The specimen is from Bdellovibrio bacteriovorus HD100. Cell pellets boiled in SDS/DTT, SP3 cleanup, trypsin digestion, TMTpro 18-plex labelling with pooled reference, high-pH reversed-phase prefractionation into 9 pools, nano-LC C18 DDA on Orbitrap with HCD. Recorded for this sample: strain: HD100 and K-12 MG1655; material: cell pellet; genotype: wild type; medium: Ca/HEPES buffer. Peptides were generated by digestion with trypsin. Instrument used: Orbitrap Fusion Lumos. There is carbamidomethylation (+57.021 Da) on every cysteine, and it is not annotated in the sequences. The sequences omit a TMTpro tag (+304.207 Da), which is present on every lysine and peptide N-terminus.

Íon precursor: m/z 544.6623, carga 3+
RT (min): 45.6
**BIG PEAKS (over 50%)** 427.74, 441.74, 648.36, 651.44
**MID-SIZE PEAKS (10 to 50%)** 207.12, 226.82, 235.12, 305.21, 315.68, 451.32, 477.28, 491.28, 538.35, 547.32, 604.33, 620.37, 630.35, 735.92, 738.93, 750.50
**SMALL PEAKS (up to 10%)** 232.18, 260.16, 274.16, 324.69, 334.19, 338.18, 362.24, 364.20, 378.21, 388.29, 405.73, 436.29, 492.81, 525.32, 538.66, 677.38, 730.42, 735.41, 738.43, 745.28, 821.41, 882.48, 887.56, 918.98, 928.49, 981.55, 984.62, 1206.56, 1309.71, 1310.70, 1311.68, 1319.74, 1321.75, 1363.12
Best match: GGQTPHVLSK
Match probability: 99%
PTMs: only the fixed ones | Precursor mass error: -0.1 ppm | Explained intensity: 64% | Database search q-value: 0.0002 | Protein: Acetyl-CoA hydrolase/transferase family protein (Bd1620, Q6MMK7) | Location: 471-480 | Species: Bdellovibrio bacteriovorus | Neutral mass: 1630.965 Da
Peak assignments:
648.36 b4
441.74 b6^2
651.44 y3
538.35 y2
547.32 b3
750.50 y4
451.32 y1
235.12 int(PH)
630.35 b4-H2O
207.12 int(PH-CO)
620.37 a4
305.21 tag ion
491.28 b7^2
984.62 y6
887.56 y5
492.81 y6^2
882.48 b6
981.55 b7
334.19 int(PHV)
538.66 parent-H2O^3
362.24 b1